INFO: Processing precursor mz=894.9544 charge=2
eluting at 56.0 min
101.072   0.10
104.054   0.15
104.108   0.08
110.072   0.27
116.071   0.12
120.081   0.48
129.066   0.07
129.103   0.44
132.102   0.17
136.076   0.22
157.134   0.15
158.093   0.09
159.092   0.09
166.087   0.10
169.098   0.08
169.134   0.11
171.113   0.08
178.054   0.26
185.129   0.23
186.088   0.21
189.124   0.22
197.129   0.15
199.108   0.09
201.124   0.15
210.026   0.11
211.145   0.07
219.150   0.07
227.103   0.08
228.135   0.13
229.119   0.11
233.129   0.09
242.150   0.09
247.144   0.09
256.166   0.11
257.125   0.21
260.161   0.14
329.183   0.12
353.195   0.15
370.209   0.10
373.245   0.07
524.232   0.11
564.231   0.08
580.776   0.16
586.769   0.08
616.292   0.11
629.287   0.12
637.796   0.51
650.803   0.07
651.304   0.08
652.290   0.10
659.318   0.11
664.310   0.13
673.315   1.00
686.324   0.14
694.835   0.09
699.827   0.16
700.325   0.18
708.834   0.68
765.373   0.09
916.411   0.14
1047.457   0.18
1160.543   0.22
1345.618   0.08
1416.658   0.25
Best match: KSHPSYTDMINAAIAGL [0.99]
Calculated monoisotopic mass: 1787.8876 Da | Mass error: +3.7 ppm | Bonds covered: 10 of 16 | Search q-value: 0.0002 | Order taken from the database: K1-H3, P4-D8
Peaks accounted for:
mz,ion
673.315,b12++
708.834,b13++
637.796,b11++
110.072,H immonium
1416.658,b13
185.129,int. AI
189.124,y2
1160.543,b10
136.076,Y immonium
186.088,int. NA
257.125,int. NAA
1047.457,b9
700.325,b13-NH3++
132.102,y1
580.776,b10++
699.827,b13-H2O++
157.134,int. AI-CO
353.195,b3
104.054,M immonium
260.161,y3
916.411,b8
228.135,int. IN
664.310,b12-H2O++
629.287,b11-NH3++
256.166,int. AAI
524.232,b9++
370.209,int. INAA
101.072,int. AG-CO
242.150,y3-H2O
765.373,b14++
199.108,b2-NH3
158.093,int. NA-CO
1345.618,b12
171.113,y2-H2O
564.231,int. PSYTD
129.066,int. AG
373.245,y4

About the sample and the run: The sample analysed here came from Macrostomum lignano. Recorded for this sample: strain: DV1; material: tail tissue; extract: deglycosylated. The protein sample was treated with Lys-N for digestion. Instrument used: Q Exactive. Fragmentation used: HCD.